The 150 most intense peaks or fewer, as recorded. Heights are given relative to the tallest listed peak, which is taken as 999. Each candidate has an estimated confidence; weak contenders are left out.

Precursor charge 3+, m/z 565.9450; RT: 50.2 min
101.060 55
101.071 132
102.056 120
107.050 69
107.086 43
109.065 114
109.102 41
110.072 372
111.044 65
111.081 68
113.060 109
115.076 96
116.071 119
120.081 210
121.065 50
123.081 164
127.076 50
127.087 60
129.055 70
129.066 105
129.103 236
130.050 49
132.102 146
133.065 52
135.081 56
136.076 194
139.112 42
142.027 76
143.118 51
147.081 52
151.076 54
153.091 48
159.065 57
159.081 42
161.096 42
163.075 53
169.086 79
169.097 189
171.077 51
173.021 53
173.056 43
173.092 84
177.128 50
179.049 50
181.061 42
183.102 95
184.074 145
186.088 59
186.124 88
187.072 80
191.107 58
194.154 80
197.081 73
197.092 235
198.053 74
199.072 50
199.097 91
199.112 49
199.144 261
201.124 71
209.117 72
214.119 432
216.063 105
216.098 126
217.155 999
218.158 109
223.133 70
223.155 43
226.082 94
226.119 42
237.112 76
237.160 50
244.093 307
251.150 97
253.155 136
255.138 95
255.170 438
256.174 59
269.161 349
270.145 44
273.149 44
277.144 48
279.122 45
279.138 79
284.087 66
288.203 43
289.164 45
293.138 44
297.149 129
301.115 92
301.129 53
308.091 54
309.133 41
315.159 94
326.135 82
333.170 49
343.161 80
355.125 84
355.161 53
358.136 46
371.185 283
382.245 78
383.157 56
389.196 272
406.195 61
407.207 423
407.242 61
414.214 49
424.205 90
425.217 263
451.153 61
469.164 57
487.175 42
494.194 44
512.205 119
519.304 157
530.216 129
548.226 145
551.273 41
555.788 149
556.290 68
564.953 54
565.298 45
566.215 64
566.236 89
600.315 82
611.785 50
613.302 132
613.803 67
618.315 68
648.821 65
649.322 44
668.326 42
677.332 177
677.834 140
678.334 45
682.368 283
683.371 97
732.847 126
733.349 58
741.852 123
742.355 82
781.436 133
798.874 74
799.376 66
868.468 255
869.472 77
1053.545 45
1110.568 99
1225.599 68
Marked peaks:
- b2, 214.12
- imm H, 110.07
- y2, 269.16
- internal-GAD, 244.09
- y5, 682.37
- y7, 868.47
- b2-NH3, 197.09
- imm Y, 136.08
- y13 2+, 677.33
- y4, 519.30
- y10 2+, 555.79
- y1, 132.10
- y13 2+ 13C, 677.83
- y6, 781.44
- imm Q, 101.07
- y11 2+, 613.30
- y14-H2O 2+, 732.85
- y14 2+, 741.85
- imm E, 102.06
- y10, 1110.57
- y2-H2O, 251.15
- y5 13C, 683.37
- internal-NEG, 301.12
- a2, 186.12
- b3-NH3, 326.14
- y14 2+ 13C, 742.36
- b3, 343.16
- y3, 382.25
- y7 13C, 869.47
- y15 2+, 798.87
- y10 2+ 13C, 556.29
- y11, 1225.60
- y11 2+ 13C, 613.80
- y15 2+ 13C, 799.38
- y12 2+, 648.82
- y14-H2O 2+ 13C, 733.35
- b4-NH3, 383.16
- internal-YHI, 414.21
- internal-DGGQ, 358.14
- y13 2+ 13C2, 678.33
- y9, 1053.55
- y12 2+ 13C, 649.32
- y13-H2O 2+, 668.33
- internal-YHIH, 551.27
Peptide call: VNEGADGGQSVYHIHL [99%]
Molecular formula: C73H110N22O25
Precursor mass error: +7.0 ppm
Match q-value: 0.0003
Source protein: Adenosine 5'-monophosphoramidase HINT1 (Hint1, P70349)
Organism: Mus musculus
Residues the ladder does not order: G8-Q9

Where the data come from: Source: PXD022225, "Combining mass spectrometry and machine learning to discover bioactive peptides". Species sampled: Mus musculus. Sample conditions: material: brain; strain: C57BL/KS; genotype: Lepr db/+; health: lean control; time: age 15 weeks. The analysis was done without digesting the sample with a protease. The fragments were produced by HCD.